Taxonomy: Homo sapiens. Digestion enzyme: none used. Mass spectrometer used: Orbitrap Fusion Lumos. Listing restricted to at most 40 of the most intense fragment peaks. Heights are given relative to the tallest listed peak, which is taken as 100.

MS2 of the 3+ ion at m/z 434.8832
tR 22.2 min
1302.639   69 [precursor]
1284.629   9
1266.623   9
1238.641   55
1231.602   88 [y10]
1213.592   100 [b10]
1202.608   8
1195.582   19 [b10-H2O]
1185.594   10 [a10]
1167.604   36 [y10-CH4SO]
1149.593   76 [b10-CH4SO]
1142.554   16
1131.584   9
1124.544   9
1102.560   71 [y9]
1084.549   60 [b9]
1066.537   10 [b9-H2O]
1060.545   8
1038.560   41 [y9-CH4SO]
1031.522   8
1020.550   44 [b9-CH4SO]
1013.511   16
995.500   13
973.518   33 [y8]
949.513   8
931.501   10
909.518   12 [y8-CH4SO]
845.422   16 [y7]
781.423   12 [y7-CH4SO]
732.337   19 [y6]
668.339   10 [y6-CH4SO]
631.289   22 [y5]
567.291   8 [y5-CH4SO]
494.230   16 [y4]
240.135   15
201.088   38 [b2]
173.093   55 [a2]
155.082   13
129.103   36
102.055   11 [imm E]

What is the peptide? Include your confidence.
1. AEEKLTHKM[Oxidation]EA (99%)